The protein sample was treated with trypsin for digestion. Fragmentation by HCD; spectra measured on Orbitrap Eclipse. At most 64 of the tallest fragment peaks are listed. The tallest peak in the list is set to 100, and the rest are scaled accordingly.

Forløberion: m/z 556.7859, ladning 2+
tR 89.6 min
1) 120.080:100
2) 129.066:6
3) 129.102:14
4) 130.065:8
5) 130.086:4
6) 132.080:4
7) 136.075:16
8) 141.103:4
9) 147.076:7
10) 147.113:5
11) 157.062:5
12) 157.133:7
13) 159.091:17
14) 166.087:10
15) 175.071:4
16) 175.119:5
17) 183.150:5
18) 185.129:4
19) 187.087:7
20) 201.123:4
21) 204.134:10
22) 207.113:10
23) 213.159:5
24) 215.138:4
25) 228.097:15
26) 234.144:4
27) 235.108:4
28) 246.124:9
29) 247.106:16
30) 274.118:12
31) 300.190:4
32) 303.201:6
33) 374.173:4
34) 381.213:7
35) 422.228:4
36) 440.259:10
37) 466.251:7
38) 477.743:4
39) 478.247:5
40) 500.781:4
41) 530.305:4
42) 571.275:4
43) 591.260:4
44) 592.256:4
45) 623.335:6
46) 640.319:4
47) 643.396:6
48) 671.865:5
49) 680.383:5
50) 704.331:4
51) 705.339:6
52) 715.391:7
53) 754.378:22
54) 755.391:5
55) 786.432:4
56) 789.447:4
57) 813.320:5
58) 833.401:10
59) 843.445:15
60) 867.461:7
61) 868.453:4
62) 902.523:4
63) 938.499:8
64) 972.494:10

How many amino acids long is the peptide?
Its length is 10 residues.

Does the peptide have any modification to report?
No reportable modification.

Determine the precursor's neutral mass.
1111.557 Da, from (m/z − 1.00728) × 2.

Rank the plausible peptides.
SSAIMEIFSK
Chance of being right: 99%

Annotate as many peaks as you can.
120.080 F immonium
129.102 y1-H2O
130.086 y1-NH3
147.076 a2
147.113 y1
157.062 b2-H2O
175.071 b2
228.097 b3-H2O
234.144 y2
374.173 internal-IME
381.213 y3
623.335 y5
754.378 y6
867.461 y7
938.499 y8

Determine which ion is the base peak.
What appears at m/z 120.080 is F immonium, namely the immonium ion of phenylalanine.

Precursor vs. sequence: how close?
-1.0 ppm, based on a calculated m/z of 556.7864.

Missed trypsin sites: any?
It has none.

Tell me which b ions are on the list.
b2.